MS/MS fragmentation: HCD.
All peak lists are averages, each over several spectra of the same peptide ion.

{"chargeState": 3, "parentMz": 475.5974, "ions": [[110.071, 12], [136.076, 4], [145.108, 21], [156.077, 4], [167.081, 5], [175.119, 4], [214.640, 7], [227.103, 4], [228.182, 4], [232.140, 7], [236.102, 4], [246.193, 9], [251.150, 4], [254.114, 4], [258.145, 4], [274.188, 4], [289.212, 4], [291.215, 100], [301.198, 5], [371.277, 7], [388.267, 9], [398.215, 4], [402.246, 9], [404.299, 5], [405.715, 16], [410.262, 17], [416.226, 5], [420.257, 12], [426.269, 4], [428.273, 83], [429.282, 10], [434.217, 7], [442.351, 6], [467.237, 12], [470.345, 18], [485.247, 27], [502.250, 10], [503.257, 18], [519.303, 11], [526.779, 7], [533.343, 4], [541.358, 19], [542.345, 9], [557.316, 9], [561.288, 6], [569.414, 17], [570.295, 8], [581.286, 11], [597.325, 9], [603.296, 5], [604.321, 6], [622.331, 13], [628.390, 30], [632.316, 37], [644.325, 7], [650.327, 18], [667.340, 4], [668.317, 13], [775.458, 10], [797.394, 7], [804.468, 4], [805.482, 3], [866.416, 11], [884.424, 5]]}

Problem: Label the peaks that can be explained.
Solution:
* 291.215 = y1 +K[+144.1021]
* 428.273 = y2 +H
* 214.640 = y2 2+
* 541.358 = y3 +L
* 628.390 = y4 +S
* 775.458 = y5 +F
* 597.325 = y9 2+
* 232.140 = b1 +[+144.1021]-S
* 416.226 = b3 +PS
* 503.257 = b4 +S
* 650.327 = b5 +F
* 797.394 = b6 +F
* 884.424 = b7 +S
* 274.188 = y1-NH3
* 410.262 = y2-H2O
* 398.215 = b3-H2O
* 485.247 = b4-H2O
* 632.316 = b5-H2O
* 866.416 = b7-H2O
* 301.198 = a2
* 622.331 = a5
* 251.150 = int LH
* 110.071 = immonium H
* 145.108 = intact tag
* 429.282 = y2 isotope

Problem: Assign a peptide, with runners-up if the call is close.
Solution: {"[+144.1021]-SPSSFFSLHK[+144.1021]": "secure"}

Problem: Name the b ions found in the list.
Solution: b1, b3, b4, b5, b6 and b7.

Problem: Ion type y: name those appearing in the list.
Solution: y1, y2, y3, y4, y5 and y9.

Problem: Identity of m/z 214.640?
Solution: The peak at m/z 214.640 is y2 2+: the last 2 residues (HK), charge 2+.